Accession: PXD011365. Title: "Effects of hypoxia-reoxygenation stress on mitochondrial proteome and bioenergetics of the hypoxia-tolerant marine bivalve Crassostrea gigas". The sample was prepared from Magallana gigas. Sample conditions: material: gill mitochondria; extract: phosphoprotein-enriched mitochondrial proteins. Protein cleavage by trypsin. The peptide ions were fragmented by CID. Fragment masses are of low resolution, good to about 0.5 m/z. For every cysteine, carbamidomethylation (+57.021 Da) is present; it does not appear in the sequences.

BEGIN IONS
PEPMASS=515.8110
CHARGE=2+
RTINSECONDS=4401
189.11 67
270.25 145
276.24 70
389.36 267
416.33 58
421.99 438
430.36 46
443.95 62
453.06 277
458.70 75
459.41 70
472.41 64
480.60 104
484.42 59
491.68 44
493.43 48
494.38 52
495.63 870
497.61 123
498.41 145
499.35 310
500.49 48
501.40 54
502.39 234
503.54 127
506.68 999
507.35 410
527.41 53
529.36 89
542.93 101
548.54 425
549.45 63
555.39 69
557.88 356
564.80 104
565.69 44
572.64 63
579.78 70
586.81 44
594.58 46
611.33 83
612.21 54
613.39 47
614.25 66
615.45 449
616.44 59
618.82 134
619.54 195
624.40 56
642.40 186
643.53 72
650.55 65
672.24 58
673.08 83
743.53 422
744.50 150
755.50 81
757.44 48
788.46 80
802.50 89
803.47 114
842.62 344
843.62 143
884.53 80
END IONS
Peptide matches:
  STVQLLLEK: low, 50%
  STVQILLEK: low, 50%
Neutral mass: 1029.607 Da
Identified fragments, assuming the first: 189.11 [b(2)], 270.25 [b(3)-H2O], 276.24 [y(2)], 389.36 [y(3)], 416.33 [b(4)], 421.99 [y(7)++], 472.41 [y(8)++], 484.42 [y(4)-H2O], 501.40 [a(5)], 502.39 [y(4)], 506.68 [parent-H2O++], 529.36 [b(5)], 615.45 [y(5)], 616.44 [y(5) 13C], 624.40 [b(6)-H2O], 642.40 [b(6)], 643.53 [b(6) 13C], 743.53 [y(6)], 744.50 [y(6) 13C], 755.50 [b(7)], 842.62 [y(7)], 843.62 [y(7) 13C], 884.53 [b(8)]